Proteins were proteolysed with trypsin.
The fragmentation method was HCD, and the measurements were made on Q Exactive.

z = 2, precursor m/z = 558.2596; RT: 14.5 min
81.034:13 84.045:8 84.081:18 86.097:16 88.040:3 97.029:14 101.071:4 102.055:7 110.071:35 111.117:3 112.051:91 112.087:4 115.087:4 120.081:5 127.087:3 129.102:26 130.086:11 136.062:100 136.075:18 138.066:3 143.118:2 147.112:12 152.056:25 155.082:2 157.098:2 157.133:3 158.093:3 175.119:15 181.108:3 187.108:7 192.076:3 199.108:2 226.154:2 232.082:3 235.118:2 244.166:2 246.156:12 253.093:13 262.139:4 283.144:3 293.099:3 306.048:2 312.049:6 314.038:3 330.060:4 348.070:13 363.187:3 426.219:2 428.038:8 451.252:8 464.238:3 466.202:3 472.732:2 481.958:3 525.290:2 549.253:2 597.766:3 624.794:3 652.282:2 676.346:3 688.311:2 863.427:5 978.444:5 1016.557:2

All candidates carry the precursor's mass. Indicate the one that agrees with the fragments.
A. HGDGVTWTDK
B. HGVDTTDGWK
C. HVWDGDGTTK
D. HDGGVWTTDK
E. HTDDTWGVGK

D

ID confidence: near certain
Interpreted peaks: 110.07: immonium H | 129.10: y1-H2O | 84.08: immonium K-NH3 | 253.09: b2 | 147.11: y1 | 130.09: y1-NH3 | 978.44: y9 | 863.43: y8 | 262.14: y2 | 88.04: immonium D | 466.20: b5 | 363.19: y3 | 464.24: y4 | 652.28: b6 | 549.25: precursor-H2O^2